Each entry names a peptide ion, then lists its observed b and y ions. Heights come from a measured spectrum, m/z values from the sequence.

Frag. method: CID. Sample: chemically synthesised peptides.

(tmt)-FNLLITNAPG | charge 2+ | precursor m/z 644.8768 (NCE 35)
244.13 / 9 (y3)
358.17 / 2 (y4)
459.22 / 11 (y5)
572.30 / 17 (y6)
604.37 / 4 (b3)
717.45 / 9 (b4)
798.47 / 2 (y8)
830.53 / 30 (b5)
931.58 / 6 (b6)
1045.62 / 9 (b7)
1116.66 / 100 (b8)

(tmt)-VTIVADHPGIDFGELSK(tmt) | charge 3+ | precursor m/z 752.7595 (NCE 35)
329.24 / 3 (b1)
376.28 / 24 (y1)
430.29 / 6 (b2)
455.27 / 2 (y6(2+))
463.31 / 38 (y2)
483.28 / 25 (b7(2+))
512.78 / 1 (y7(2+))
531.81 / 4 (b8(2+))
543.37 / 9 (b3)
560.32 / 21 (b9(2+))
569.32 / 1 (y8(2+))
576.39 / 35 (y3)
616.86 / 24 (b10(2+))
642.44 / 11 (b4)
646.36 / 100 (y10(2+))
674.38 / 55 (b11(2+))
705.43 / 17 (y4)
713.48 / 11 (b5)
714.89 / 15 (y11(2+))
762.46 / 38 (y5)
772.40 / 1 (y12(2+))
776.42 / 16 (b13(2+))
807.92 / 3 (y13(2+))
828.50 / 66 (b6)
840.94 / 42 (b14(2+))
857.45 / 3 (y14(2+))
897.49 / 30 (b15(2+))
909.52 / 47 (y6)
914.00 / 2 (y15(2+))
941.00 / 15 (b16(2+))
964.52 / 12 (y16(2+))
965.56 / 77 (b7)
1024.55 / 33 (y7)
1137.64 / 5 (y8)
1194.66 / 9 (y9)
1291.71 / 19 (y10)
1347.75 / 4 (b11)

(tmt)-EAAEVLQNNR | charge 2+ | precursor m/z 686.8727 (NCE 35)
289.16 / 4 (y2)
322.68 / 2 (y5(2+))
359.21 / 48 (b1)
403.20 / 9 (y3)
430.25 / 74 (b2)
436.73 / 3 (y7(2+))
472.25 / 1 (y8(2+))
501.29 / 30 (b3)
531.26 / 16 (y4)
630.33 / 100 (b4)
644.35 / 30 (y5)
729.40 / 87 (b5)
743.42 / 62 (y6)
842.48 / 64 (b6)
872.46 / 31 (y7)
943.50 / 43 (y8)
970.54 / 36 (b7)
1014.53 / 77 (y9)
1084.58 / 15 (b8)
1198.63 / 19 (b9)

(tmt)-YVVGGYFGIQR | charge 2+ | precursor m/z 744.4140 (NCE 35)
303.18 / 2 (y2)
392.21 / 6 (y6(2+))
393.23 / 57 (b1)
416.26 / 1 (y3)
473.28 / 6 (y4)
492.30 / 55 (b2)
591.37 / 37 (b3)
620.35 / 10 (y5)
648.39 / 13 (b4)
705.41 / 15 (b5)
783.41 / 6 (y6)
840.44 / 26 (y7)
868.48 / 33 (b6)
897.46 / 91 (y8)
996.53 / 100 (y9)
1015.55 / 20 (b7)
1072.57 / 37 (b8)
1095.59 / 80 (y10)
1185.65 / 26 (b9)
1313.71 / 18 (b10)

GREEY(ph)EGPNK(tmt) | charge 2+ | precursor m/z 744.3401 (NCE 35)
214.13 / 5 (b2)
343.17 / 12 (b3)
376.28 / 23 (y1)
472.22 / 23 (b4)
490.32 / 7 (y2)
573.26 / 1 (y7(2+))
587.37 / 36 (y3)
644.39 / 100 (y4)
715.24 / 19 (b5)
773.44 / 16 (y5)
844.29 / 54 (b6)
901.31 / 24 (b7)
998.36 / 5 (b8)
1016.47 / 30 (y6)
1112.40 / 20 (b9)
1145.51 / 4 (y7)
1274.55 / 2 (y8)